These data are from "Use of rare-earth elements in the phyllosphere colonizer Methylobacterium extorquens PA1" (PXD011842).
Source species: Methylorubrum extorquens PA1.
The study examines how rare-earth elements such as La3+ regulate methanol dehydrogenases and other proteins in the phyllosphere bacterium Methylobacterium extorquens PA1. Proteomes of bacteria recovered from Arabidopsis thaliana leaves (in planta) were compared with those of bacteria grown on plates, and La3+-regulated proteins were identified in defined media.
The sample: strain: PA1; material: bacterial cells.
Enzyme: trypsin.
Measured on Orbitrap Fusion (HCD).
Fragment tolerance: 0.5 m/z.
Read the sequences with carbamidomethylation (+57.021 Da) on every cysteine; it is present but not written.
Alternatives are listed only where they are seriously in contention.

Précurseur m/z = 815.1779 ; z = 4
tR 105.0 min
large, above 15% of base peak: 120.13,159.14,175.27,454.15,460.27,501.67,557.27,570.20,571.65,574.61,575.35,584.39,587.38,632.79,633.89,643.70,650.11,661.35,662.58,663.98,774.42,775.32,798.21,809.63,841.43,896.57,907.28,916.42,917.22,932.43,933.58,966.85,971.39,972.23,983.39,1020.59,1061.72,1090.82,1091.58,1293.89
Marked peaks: 175.27 y1, 460.27 y4, 661.35 y6, 774.42 y7, 932.43 y9, 1061.72 y10, 916.42 y18++, 907.28 b9, 454.15 b9++, 1020.59 b10, 584.39 b11++, 557.27 y5-NH3, 120.13 F immonium, 159.14 W immonium
Putative peptide: KVFGSTEGTIFLFPASGTGIWESALSNTLAR [90%]
Molecular formula: C149H229N37O45; Calculated monoisotopic mass: 3256.6768 Da; Error: +1.7 ppm; Share of listed intensity explained: 43%; Bond coverage: 10 of 30; Source protein: Serine--glyoxylate aminotransferase (KEC54_10185, A0AAX3WMZ9); Protein's organism: Methylorubrum extorquens